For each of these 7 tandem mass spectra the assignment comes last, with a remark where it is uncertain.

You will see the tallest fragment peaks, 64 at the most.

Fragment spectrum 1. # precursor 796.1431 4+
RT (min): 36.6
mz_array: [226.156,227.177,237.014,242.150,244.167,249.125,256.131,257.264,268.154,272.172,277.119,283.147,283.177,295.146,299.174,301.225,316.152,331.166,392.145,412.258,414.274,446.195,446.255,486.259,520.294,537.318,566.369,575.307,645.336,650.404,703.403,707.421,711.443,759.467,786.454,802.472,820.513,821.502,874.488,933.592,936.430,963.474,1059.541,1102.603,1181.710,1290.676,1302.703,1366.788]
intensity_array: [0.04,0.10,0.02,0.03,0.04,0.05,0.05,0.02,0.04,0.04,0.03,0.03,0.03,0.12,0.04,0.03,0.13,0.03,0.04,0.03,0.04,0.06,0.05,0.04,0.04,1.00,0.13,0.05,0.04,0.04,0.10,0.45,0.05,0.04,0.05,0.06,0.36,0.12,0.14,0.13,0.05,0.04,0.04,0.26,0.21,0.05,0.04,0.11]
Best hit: FFEDYGLFM[+15.9949]REGIVTATEQEVKEDIAK - weak
Ions assigned: 295.146 b2, 703.403 y6, 802.472 y7, 575.307 y5, 645.336 y11++

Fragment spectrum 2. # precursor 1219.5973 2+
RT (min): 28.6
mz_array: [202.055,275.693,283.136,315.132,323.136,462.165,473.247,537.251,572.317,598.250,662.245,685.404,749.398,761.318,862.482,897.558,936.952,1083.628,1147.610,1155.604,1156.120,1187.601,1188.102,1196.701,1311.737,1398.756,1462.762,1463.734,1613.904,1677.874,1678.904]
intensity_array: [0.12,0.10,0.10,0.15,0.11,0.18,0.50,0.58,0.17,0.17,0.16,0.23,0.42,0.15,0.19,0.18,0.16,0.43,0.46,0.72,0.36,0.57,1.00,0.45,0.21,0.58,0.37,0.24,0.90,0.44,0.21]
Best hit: AM[+15.9949]QDAEVSKSDIGEVILVGGM[+15.9949]TR - strong
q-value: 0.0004
Taxon: Homo sapiens
Ions assigned: 1188.102 precursor-CH4SO++ M+1, 1398.756 y14-CH4SO, 537.251 y5, 1187.601 precursor-CH4SO++, 473.247 y5-CH4SO, 1147.610 y11, 1196.701 y12-CH4SO, 1677.874 y16, 749.398 y7, 1462.762 y14, 685.404 y7-CH4SO, 862.482 y8, 462.165 b4, 897.558 y9-CH4SO, 572.317 y6-CH4SO, 598.250 b6-CH4SO, 662.245 b6, 761.318 b7, 315.132 QDA internal

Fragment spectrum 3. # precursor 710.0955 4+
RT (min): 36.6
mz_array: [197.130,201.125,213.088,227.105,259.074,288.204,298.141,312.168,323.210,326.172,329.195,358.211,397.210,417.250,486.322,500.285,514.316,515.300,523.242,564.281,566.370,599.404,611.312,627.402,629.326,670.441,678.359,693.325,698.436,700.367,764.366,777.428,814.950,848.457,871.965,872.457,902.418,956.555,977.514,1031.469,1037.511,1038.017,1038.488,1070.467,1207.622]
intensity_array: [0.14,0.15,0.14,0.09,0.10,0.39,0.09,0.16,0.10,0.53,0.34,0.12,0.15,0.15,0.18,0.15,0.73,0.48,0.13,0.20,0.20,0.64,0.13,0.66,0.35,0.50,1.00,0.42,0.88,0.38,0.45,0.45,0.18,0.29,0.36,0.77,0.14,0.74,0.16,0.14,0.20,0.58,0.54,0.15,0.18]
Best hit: RPLFLAPDFDRWLDESDAEM[+15.9949]ELR - strong
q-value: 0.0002
Taxon: Homo sapiens
Ions assigned: 698.436 b6, 514.316 b4, 627.402 b5, 599.404 a5, 670.441 a6, 764.366 y6, 693.325 y5, 288.204 y2, 700.367 y6-CH4SO, 871.965 b14++, 629.326 y5-CH4SO, 564.281 y4, 1037.511 b17++, 486.322 a4, 397.210 LAPD internal, 417.250 y3, 1070.467 y17++, 500.285 y4-CH4SO, 1031.469 y9-CH4SO, 358.211 PLF internal

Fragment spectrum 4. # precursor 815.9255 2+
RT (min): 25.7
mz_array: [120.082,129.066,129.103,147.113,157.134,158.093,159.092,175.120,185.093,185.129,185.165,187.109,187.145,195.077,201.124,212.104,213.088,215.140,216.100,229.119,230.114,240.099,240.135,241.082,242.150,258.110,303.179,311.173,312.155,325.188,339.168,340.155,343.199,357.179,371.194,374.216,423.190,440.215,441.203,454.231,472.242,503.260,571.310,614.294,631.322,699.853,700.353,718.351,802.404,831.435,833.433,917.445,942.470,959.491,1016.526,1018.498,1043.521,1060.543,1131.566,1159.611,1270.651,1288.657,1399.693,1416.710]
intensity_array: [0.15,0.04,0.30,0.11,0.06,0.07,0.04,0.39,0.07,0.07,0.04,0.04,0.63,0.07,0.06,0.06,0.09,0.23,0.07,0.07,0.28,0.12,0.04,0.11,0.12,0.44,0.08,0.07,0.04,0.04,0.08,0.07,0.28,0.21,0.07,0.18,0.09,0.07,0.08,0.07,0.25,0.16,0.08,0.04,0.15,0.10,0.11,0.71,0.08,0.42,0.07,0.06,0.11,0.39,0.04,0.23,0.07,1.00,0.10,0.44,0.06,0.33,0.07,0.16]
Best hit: TLQEVTQLSQEAQR - very strong
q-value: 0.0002
Taxon: Homo sapiens
Ions assigned: 1060.543 y9, 718.351 y6, 187.145 a2, 1159.611 y10, 258.110 QE internal, 831.435 y7, 959.491 y8, 175.120 y1, 1288.657 y11, 343.199 b3, 230.114 TQ internal, 472.242 b4, 215.140 b2, 357.179 QEV internal, 374.216 y3, 1416.710 y12, 503.260 y4, 631.322 y5, 240.099 QE-H2O internal, 242.150 LQ internal, 942.470 y8-NH3, 700.353 y12-NH3++, 699.853 y12-H2O++, 303.179 y2, 339.168 QEV-H2O internal, 571.310 b5, 1043.521 y9-NH3, 216.100 SQ internal, 158.093 y1-NH3, 229.119 EV internal, 1399.693 y12-NH3, 454.231 b4-H2O, 371.194 LQE internal, 201.124 VT internal, 212.104 TQ-H2O internal, 1270.651 y11-H2O, 325.188 b3-H2O, 614.294 y5-NH3

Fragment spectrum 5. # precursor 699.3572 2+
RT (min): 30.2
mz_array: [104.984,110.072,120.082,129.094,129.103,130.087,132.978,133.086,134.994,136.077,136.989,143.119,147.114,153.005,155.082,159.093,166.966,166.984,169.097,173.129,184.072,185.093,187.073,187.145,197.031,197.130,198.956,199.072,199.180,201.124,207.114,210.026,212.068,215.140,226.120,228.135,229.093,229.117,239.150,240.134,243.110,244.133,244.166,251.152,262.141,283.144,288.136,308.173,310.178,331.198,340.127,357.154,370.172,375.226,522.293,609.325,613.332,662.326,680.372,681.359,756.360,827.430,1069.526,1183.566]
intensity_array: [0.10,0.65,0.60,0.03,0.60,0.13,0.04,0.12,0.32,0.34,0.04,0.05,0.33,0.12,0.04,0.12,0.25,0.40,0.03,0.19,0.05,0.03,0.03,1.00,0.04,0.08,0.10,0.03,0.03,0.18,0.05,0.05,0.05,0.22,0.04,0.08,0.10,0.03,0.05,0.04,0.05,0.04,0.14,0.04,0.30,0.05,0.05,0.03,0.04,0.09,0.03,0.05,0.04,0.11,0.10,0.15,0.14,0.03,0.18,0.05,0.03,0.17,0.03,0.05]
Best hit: TLNNQFASFIDK - very strong
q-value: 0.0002
Taxon: Homo sapiens
Ions assigned: 187.145 a2, 120.082 imm. F, 129.103 y1-H2O, 147.114 y1, 262.141 y2, 215.140 b2, 680.372 y6, 827.430 y7, 609.325 y5, 130.087 y1-NH3, 375.226 y3, 522.293 y4, 197.130 b2-H2O, 357.154 NNQ internal, 1183.566 y10, 244.133 y2-H2O, 1069.526 y9

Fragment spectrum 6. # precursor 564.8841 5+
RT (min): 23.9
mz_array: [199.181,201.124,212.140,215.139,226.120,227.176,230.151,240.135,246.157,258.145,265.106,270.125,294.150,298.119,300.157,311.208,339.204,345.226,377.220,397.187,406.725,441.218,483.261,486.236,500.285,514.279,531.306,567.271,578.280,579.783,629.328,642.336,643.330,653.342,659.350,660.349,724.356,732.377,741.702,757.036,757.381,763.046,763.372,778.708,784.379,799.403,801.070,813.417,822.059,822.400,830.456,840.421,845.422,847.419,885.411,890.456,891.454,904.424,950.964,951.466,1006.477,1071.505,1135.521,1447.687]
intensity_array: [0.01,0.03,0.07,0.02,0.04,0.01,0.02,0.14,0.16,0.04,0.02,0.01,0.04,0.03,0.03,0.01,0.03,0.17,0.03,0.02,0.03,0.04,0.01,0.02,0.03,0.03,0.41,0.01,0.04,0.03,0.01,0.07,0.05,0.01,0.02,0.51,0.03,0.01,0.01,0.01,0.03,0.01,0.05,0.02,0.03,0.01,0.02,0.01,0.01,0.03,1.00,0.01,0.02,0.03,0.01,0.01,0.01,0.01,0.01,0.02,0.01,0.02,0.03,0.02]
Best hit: VGTVIGSNKLEQM[+15.9949]PSKEDAIEHFM[+15.9949]K - strong
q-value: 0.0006
Taxon: Homo sapiens
Ions assigned: 240.135 b3-H2O, 294.150 y2, 258.145 b3, 578.280 y4, 441.218 y3, 822.400 y21+++ M+1, 1135.521 y9, 377.220 y3-CH4SO, 724.356 y12++, 784.379 y20+++, 514.279 y4-CH4SO, 339.204 b4-H2O, 230.151 a3, 1447.687 y12, 891.454 y7, 1006.477 y8, 822.059 y21+++

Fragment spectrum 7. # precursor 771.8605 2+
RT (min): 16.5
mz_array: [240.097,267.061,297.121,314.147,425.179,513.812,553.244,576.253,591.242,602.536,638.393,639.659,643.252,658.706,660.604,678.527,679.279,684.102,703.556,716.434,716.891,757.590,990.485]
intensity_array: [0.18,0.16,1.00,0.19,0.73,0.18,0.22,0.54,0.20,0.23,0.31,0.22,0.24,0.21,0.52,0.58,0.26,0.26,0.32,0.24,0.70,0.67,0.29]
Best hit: [-17.0265]-QGQQQAGGDGKTEQK - weak
Ions assigned: 297.121 b3, 425.179 b4, 990.485 y10, 553.244 b5, 314.147 GQQ internal

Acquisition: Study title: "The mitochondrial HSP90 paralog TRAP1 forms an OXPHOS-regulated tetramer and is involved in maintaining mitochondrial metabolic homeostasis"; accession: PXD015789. Sample species: Homo sapiens. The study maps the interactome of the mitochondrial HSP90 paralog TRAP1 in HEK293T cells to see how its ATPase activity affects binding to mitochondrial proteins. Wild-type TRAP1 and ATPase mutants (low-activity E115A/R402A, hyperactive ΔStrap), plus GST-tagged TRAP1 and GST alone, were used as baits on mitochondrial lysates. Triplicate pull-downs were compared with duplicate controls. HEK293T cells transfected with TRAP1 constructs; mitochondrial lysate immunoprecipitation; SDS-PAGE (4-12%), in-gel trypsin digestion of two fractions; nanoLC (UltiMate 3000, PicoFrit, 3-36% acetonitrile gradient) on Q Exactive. Proteins were proteolysed with trypsin. Spectra were acquired by HCD fragmentation; the instrument was Q Exactive.